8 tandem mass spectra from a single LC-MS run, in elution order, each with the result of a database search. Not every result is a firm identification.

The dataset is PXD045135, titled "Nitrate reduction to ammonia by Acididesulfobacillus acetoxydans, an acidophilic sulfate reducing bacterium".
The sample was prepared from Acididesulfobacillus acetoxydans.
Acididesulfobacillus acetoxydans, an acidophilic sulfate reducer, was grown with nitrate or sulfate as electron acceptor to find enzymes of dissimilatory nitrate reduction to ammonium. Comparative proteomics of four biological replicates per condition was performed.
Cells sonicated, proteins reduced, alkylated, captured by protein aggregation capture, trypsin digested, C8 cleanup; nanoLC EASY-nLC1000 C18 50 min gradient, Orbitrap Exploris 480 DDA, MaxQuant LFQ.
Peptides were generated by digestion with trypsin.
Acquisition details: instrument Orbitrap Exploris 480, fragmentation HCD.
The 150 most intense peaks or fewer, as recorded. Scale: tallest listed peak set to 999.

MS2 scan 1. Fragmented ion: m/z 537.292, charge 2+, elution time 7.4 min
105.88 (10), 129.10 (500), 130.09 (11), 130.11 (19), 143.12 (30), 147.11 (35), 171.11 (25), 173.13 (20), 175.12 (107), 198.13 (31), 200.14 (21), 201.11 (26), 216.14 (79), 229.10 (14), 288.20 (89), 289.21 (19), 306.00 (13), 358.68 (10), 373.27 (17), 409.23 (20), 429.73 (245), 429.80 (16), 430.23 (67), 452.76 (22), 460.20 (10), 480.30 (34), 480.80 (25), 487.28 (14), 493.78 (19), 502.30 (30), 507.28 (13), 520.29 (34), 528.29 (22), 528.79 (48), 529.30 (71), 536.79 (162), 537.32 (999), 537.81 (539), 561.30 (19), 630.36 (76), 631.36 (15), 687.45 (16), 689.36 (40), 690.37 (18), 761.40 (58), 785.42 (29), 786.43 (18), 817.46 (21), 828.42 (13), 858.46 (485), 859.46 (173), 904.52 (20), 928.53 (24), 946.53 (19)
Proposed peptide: SKPMQEVVR (confidence 0.90)
Explained intensity: 32%; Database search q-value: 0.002; From protein: Arginine utilization regulatory protein RocR (DEACI_1137, A0A8S0WMF0)
Assignments:
m/z 175.12: y1
m/z 198.13: b2-H2O
m/z 201.11: int(PM-CO)
m/z 216.14: b2
m/z 229.10: int(PM)
m/z 429.73: y7^2
m/z 430.23: y7^2 isotope
m/z 493.78: y8^2
m/z 502.30: y4
m/z 528.29: precursor-H2O^2
m/z 630.36: y5
m/z 631.36: y5 isotope
m/z 761.40: y6
m/z 858.46: y7
m/z 859.46: y7 isotope
Probable co-eluting peptide: VGVKQASDIR (2+), giving y2 288.20, y5 561.30, y6 689.36, b8 785.42, y7 817.46

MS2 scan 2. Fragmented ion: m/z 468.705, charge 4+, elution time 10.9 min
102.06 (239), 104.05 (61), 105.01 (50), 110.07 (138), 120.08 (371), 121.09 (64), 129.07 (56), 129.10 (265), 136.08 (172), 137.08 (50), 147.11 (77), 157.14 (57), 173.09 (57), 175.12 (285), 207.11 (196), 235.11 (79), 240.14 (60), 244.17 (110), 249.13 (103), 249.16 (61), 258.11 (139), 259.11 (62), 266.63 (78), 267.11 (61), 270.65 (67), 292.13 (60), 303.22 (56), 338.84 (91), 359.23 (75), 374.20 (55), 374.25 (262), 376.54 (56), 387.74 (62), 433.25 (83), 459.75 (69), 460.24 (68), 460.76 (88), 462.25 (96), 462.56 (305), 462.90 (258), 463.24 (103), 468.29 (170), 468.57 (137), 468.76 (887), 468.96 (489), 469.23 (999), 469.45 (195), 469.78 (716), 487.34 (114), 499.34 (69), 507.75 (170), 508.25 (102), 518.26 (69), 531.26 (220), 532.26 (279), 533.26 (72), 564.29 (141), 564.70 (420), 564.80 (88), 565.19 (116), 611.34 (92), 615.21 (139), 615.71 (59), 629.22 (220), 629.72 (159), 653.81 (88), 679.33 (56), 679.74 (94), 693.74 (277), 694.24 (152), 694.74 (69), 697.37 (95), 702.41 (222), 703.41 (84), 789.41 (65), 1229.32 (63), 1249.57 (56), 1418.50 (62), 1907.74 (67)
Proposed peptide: not identified

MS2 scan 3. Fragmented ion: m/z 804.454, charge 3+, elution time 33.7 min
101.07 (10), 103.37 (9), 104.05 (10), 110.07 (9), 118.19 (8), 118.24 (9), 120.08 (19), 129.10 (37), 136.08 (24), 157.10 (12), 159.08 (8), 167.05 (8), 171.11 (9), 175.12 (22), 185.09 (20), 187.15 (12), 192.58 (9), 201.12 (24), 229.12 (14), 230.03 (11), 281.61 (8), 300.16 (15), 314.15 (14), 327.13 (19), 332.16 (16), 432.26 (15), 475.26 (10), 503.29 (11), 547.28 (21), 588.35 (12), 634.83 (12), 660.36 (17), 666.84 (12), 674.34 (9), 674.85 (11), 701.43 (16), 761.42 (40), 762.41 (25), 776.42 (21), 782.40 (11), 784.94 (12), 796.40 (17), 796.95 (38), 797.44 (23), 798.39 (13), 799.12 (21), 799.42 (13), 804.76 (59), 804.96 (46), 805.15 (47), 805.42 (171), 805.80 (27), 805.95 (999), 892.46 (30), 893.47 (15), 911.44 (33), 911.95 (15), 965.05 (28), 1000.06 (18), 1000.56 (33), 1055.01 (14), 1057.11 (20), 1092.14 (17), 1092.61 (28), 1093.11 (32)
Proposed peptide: DPNAKIPIDKVGADILYVINSR (confidence 0.45); or EVALATSKRPELVEADIIVSGGR as its M+1 isotope (confidence 0.10)
Assignments under the best match:
m/z 136.08: Imm-Y
m/z 175.12: y1
m/z 185.09: a2
m/z 327.13: b3
m/z 588.35: y5
m/z 1092.61: b10

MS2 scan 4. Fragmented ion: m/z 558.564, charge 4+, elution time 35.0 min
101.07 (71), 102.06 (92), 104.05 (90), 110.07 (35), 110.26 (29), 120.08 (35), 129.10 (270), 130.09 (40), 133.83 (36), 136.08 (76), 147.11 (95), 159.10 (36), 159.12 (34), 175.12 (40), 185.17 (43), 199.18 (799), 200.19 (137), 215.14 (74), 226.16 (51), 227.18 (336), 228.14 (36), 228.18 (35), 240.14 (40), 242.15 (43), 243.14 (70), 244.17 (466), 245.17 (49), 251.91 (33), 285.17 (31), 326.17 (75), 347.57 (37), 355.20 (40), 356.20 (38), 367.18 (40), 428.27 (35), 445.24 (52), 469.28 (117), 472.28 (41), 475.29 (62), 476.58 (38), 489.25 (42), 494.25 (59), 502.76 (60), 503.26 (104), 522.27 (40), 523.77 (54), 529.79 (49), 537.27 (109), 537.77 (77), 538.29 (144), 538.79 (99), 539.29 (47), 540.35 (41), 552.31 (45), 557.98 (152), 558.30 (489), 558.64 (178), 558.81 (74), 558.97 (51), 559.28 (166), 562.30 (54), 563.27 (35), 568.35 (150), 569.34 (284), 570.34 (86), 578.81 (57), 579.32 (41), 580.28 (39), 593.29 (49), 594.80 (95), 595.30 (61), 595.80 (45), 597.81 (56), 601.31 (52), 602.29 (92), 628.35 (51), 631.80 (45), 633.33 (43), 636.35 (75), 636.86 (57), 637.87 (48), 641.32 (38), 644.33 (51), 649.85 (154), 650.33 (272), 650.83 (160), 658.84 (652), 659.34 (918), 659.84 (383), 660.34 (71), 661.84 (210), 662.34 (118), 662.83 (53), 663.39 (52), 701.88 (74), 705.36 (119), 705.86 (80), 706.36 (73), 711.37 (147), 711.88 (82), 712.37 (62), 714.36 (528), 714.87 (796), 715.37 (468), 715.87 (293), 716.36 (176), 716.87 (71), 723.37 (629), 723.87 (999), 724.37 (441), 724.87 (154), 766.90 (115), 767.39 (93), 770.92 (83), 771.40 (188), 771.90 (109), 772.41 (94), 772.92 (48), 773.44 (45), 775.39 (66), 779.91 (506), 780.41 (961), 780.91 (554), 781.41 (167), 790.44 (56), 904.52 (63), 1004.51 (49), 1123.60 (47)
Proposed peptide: no reliable match

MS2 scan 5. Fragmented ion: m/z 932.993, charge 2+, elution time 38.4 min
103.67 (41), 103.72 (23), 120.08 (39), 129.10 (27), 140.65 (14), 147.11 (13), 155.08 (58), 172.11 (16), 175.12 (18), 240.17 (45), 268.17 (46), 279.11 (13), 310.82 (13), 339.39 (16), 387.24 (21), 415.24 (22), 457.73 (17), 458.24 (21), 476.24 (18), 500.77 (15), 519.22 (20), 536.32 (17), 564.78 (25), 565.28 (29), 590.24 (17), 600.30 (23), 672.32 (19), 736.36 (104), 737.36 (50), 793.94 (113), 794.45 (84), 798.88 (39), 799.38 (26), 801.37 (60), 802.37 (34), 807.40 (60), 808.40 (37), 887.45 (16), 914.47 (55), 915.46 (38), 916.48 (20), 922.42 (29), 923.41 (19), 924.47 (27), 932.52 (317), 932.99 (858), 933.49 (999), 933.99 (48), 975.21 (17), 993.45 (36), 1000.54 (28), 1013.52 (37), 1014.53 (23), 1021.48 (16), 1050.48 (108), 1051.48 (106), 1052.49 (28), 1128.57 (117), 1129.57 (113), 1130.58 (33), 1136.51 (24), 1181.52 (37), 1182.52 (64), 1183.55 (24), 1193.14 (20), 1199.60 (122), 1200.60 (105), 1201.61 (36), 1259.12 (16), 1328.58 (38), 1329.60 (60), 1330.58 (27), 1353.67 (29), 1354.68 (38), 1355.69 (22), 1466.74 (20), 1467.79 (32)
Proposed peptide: unidentified
Part of the spectrum fits: AERDLSELVDAPGIFMGADAPYEEAK (3+), giving y1 147.11, y6 736.36, b7 801.37, y8 922.42, y9 993.45, b9 1013.52, y11 1181.52, y12 1328.58, b13 1353.67, b14 1466.74

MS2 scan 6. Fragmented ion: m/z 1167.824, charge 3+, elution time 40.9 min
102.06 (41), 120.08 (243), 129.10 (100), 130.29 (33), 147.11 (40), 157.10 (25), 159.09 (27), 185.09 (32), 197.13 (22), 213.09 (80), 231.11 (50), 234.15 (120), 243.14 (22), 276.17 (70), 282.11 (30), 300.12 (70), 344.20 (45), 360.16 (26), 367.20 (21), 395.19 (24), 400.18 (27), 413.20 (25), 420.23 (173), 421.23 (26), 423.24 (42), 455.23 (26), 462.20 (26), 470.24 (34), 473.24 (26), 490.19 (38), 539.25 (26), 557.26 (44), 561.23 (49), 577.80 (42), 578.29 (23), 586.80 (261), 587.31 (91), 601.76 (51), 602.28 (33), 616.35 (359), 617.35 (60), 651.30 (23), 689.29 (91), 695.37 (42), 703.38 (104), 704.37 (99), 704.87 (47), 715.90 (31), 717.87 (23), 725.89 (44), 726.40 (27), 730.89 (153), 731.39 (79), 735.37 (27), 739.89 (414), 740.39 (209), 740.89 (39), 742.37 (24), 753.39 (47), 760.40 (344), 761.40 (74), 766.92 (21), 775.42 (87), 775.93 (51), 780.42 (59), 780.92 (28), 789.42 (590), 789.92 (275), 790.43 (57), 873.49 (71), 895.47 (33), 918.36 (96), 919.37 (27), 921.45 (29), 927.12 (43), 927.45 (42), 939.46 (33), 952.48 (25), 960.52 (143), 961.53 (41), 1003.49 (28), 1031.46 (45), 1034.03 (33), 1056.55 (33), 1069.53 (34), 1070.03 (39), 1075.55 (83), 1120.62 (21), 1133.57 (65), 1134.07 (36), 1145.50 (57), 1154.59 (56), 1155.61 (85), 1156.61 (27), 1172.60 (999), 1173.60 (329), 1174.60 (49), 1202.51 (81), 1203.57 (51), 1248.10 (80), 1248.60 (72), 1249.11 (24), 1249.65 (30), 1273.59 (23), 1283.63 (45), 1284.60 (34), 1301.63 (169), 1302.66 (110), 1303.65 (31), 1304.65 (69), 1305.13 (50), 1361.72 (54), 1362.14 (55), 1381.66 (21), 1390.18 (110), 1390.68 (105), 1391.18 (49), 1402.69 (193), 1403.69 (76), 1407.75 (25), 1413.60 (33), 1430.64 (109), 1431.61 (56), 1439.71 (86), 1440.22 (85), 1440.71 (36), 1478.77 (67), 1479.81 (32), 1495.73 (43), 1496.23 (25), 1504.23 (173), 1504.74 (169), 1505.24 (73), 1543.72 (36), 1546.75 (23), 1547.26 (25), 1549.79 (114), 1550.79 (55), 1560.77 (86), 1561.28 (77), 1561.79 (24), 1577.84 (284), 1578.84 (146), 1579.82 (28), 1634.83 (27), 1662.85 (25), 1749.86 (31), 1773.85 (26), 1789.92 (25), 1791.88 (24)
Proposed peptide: no confident match

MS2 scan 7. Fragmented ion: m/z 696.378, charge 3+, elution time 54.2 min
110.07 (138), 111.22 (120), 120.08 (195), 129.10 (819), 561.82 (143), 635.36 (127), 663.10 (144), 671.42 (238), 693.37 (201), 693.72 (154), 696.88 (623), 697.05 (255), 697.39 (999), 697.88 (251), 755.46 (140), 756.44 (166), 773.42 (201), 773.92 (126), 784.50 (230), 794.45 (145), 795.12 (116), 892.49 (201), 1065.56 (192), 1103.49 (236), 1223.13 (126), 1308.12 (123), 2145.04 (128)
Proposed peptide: (+42.01)-TLTSPDRRTLMAGNTAIAR (confidence 0.60)
Assignments:
m/z 693.37: b12^2
m/z 773.42: y8

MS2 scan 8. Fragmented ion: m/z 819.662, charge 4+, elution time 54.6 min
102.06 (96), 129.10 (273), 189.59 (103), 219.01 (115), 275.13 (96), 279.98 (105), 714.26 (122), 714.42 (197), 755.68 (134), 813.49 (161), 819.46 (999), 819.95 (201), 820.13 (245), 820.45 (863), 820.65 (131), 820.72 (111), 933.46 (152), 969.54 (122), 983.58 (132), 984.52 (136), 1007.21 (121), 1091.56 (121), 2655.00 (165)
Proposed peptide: unidentified